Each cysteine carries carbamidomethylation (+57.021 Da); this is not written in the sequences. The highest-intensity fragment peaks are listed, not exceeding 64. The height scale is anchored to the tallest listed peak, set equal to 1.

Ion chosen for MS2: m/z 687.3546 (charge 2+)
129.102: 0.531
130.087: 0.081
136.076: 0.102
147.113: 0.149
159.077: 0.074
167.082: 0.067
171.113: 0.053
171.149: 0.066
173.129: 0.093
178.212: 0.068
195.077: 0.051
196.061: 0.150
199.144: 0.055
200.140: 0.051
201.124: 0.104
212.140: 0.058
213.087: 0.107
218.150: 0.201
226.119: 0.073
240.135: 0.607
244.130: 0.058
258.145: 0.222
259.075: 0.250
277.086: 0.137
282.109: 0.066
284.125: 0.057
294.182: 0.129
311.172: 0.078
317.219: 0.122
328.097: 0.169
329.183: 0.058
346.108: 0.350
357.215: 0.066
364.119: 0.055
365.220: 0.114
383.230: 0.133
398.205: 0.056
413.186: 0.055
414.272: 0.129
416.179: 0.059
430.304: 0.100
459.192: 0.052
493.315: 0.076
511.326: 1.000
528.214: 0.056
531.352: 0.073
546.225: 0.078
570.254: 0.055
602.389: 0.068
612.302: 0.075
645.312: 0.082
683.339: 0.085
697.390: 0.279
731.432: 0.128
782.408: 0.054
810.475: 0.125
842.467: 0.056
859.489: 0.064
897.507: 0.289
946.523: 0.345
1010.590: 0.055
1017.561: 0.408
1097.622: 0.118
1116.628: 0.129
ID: EM(+15.99)SLSLGEPPVAK
Chance of being right: 0.99
Elemental formula: C59H100N14O21S
Theoretical neutral mass: 1372.6908 Da
Precursor error: +2.8 ppm
Share of listed intensity explained: 60%
Cleavages seen: 10 of 12
Precursor neutral mass: 1372.695 Da
Residues whose order the peaks leave open: E1-M2, G7-E8
Matched peaks:
129.102: 0.531 (y1-H2O)
130.087: 0.081 (y1-NH3)
136.076: 0.102 (?)
147.113: 0.149 (y1)
159.077: 0.074 (?)
167.082: 0.067 (?)
171.113: 0.053 (?)
171.149: 0.066 (?)
173.129: 0.093 (?)
178.212: 0.068 (?)
195.077: 0.051 (?)
196.061: 0.150 (?)
199.144: 0.055 (?)
200.140: 0.051 (y2-H2O)
201.124: 0.104 (y2-NH3)
212.140: 0.058 (?)
213.087: 0.107 (b2-CH4SO)
218.150: 0.201 (y2)
226.119: 0.073 (?)
240.135: 0.607 (internal-SLG-H2O)
244.130: 0.058 (?)
258.145: 0.222 (internal-SLG)
259.075: 0.250 (b2-H2O)
277.086: 0.137 (b2)
282.109: 0.066 (?)
284.125: 0.057 (internal-GEP)
294.182: 0.129 (internal-PPV)
311.172: 0.078 (?)
317.219: 0.122 (y3)
328.097: 0.169 (?)
329.183: 0.058 (?)
346.108: 0.350 (b3-H2O)
357.215: 0.066 (?)
364.119: 0.055 (b3)
365.220: 0.114 (internal-PPVA)
383.230: 0.133 (?)
398.205: 0.056 (?)
413.186: 0.055 (?)
414.272: 0.129 (y4)
416.179: 0.059 (?)
430.304: 0.100 (?)
459.192: 0.052 (b4-H2O)
493.315: 0.076 (?)
511.326: 1.000 (y5)
528.214: 0.056 (?)
531.352: 0.073 (?)
546.225: 0.078 (b5-H2O)
570.254: 0.055 (?)
602.389: 0.068 (?)
612.302: 0.075 (?)
645.312: 0.082 (?)
683.339: 0.085 (?)
697.390: 0.279 (y7)
731.432: 0.128 (?)
782.408: 0.054 (?)
810.475: 0.125 (y8)
842.467: 0.056 (?)
859.489: 0.064 (?)
897.507: 0.289 (y9)
946.523: 0.345 (?)
1010.590: 0.055 (y10)
1017.561: 0.408 (?)
1097.622: 0.118 (y11)
1116.628: 0.129 (?)

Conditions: The sample originates from Borreliella burgdorferi. Sample conditions: run type: fraction series; strain: B31-5A4; extract: total proteome, high pH reversed-phase fractionation; fraction: fraction 12.